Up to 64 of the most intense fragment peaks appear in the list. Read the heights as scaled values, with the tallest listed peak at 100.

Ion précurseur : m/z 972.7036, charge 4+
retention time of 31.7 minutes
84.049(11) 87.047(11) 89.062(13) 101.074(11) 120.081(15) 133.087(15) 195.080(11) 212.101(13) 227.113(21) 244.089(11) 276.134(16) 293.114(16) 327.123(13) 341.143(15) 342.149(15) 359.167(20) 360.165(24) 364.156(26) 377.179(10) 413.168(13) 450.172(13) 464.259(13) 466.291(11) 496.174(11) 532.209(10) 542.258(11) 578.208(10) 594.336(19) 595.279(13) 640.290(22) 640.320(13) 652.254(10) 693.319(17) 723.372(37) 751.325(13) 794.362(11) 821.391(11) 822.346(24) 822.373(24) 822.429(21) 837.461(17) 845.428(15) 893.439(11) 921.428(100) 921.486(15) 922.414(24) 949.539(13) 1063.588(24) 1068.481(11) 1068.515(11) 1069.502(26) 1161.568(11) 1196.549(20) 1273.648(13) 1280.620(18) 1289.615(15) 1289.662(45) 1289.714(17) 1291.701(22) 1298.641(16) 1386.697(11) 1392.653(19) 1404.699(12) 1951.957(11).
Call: (+57.02)-IGVHDNEVFQTLYYEAMMTGQNPENLIEQYRK 30%; else IGVH(+57.02)DNEVFQTLYYEAMMTGQNPENLIEQYRK 5%; else something unlisted 65%
Ions assigned, assuming the first: b_8 = 921.428 | y_10 = 1289.662 | y_5 = 723.372 | b_7 = 822.373 | y_8 = 1063.588 | b_10 = 1196.549 | int FQT-H2O = 359.167 | y_4 = 594.336 | b_6 = 693.319 | y_14(2+) = 845.428 | immonium F = 120.081 | int NPE = 341.143 | b_4 = 464.259 | y_7 = 949.539 | y_11-NH3 = 1386.697 | int HDNE = 496.174 | b_9 = 1068.515 | y_16 = 1951.957 | a_8 = 893.439 | int FQT = 377.179

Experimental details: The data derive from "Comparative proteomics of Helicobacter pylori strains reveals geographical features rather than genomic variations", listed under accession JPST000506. Sample details: organism: Helicobacter pylori. Protease for the digest: trypsin.